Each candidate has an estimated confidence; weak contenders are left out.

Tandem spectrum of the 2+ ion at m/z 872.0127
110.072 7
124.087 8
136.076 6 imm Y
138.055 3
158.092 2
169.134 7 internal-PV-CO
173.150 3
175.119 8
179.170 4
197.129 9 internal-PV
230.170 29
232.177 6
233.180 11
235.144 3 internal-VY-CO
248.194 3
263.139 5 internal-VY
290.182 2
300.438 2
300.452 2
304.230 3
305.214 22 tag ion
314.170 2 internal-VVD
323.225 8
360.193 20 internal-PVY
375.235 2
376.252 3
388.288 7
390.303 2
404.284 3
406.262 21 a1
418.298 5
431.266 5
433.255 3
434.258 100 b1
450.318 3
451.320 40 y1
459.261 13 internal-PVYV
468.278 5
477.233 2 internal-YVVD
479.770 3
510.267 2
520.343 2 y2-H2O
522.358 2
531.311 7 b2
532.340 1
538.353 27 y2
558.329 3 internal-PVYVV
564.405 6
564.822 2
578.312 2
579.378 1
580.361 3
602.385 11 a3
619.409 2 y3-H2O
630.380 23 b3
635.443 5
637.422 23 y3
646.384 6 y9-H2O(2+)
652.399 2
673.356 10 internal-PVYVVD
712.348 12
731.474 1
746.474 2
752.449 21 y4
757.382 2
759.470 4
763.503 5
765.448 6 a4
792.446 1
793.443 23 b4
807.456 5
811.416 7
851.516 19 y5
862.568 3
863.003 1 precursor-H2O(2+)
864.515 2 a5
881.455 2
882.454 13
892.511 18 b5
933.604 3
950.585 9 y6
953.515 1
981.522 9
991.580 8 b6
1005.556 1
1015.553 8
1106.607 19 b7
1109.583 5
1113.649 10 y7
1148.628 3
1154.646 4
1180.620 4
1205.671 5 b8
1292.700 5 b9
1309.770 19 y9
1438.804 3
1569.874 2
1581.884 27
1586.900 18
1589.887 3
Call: [TMTpro]-Q[Deamidated]PVYVVDVSK[TMTpro] (high)
Modifications: a TMTpro tag on the N-terminus, deamidation on Q1 and a TMTpro tag on K10
Monoisotopic mass: 1742.0111 Da
Mass error: -0.2 ppm
Share of listed intensity explained: 63%
Source protein: NADH dehydrogenase [ubiquinone] 1 alpha subcomplex subunit 9, mitochondrial (NDUFA9, Q16795)
Location: 238-247
Species: Homo sapiens

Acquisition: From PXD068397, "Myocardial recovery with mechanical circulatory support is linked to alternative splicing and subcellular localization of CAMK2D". This one is from Homo sapiens. Protease: trypsin. Spectra from Q Exactive HF-X. Processing: isotope clusters collapsed and converted to charge 1; other peaks left as measured.